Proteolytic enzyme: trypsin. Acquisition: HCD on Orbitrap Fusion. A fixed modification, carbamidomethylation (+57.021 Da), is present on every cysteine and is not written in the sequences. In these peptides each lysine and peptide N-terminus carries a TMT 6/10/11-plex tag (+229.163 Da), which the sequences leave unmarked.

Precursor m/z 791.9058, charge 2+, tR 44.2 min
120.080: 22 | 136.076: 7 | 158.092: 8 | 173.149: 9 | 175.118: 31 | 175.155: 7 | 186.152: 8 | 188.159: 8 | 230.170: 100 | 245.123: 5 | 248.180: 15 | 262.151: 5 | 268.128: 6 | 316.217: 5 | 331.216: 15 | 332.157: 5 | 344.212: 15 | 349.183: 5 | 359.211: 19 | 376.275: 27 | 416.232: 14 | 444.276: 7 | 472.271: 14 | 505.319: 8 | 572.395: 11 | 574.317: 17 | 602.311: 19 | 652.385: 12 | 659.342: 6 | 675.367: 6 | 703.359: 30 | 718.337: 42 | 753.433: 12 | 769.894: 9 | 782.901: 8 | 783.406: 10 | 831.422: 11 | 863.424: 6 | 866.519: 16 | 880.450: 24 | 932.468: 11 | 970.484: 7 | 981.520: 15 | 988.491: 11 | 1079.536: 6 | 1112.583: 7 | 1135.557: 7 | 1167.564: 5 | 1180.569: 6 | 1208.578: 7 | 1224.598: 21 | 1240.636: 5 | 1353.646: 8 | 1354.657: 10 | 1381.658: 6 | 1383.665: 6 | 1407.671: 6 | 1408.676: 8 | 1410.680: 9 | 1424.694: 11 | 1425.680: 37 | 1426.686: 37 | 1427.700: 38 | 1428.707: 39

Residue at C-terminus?
R, arginine.

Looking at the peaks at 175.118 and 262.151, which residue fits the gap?
Peak-to-peak difference 87.033; matches serine (S), residue mass 87.032.

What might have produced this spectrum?
EGWTPSTFVSSR (confidence 0.99)

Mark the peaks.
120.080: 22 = Imm-F | 136.076: 7 = ? | 158.092: 8 = y1-NH3 | 173.149: 9 = ? | 175.118: 31 = y1 | 175.155: 7 = ? | 186.152: 8 = ? | 188.159: 8 = ? | 230.170: 100 = cleaved tag | 245.123: 5 = y2-NH3 | 248.180: 15 = ? | 262.151: 5 = y2 | 268.128: 6 = ? | 316.217: 5 = ? | 331.216: 15 = a1 | 332.157: 5 = y3-NH3 | 344.212: 15 = ? | 349.183: 5 = y3 | 359.211: 19 = b1 | 376.275: 27 = ? | 416.232: 14 = b2 | 444.276: 7 = ? | 472.271: 14 = ? | 505.319: 8 = ? | 572.395: 11 = ? | 574.317: 17 = a3 | 602.311: 19 = b3 | 652.385: 12 = ? | 659.342: 6 = ? | 675.367: 6 = a4 | 703.359: 30 = b4 | 718.337: 42 = ? | 753.433: 12 = ? | 769.894: 9 = ? | 782.901: 8 = p-H2O++ | 783.406: 10 = p-H2O++ iso1 | 831.422: 11 = ? | 863.424: 6 = y8-NH3 | 866.519: 16 = ? | 880.450: 24 = y8 | 932.468: 11 = ? | 970.484: 7 = b7-H2O | 981.520: 15 = ? | 988.491: 11 = b7 | 1079.536: 6 = ? | 1112.583: 7 = ? | 1135.557: 7 = b8 | 1167.564: 5 = ? | 1180.569: 6 = ? | 1208.578: 7 = ? | 1224.598: 21 = y11 | 1240.636: 5 = ? | 1353.646: 8 = ? | 1354.657: 10 = ? | 1381.658: 6 = ? | 1383.665: 6 = ? | 1407.671: 6 = ? | 1408.676: 8 = ? | 1410.680: 9 = ? | 1424.694: 11 = ? | 1425.680: 37 = ? | 1426.686: 37 = ? | 1427.700: 38 = ? | 1428.707: 39 = ?

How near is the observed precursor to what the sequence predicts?
The calculated m/z is 791.9068, so the error is -1.2 ppm.

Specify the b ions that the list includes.
b1, b2, b3, b4, b7 and b8.

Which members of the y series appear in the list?
y1, y2, y3, y8 and y11.